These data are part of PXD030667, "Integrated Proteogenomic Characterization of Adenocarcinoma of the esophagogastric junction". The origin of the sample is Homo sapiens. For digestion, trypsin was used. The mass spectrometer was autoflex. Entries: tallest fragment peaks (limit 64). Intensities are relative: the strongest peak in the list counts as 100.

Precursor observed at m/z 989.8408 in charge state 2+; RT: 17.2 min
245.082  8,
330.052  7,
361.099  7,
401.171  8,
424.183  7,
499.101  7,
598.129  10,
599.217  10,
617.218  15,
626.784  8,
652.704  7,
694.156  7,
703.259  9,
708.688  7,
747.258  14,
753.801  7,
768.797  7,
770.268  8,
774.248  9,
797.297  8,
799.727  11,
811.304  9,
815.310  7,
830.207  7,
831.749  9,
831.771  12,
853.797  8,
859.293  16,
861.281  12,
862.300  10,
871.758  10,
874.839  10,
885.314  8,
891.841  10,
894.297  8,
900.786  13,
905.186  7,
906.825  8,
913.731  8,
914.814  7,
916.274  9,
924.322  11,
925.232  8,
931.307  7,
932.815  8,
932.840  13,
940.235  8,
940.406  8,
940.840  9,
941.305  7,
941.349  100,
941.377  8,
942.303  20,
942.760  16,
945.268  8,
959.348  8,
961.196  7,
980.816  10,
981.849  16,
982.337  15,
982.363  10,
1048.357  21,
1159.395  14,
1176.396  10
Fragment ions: y7 = 931.307, b8 = 1048.357, b14-H3PO4 2+ = 853.797
Matches:
1) HREDS[Phospho]DVEMVEDDS[Phospho]R	uncertain, 60%
Precursor neutral mass: 1977.667 Da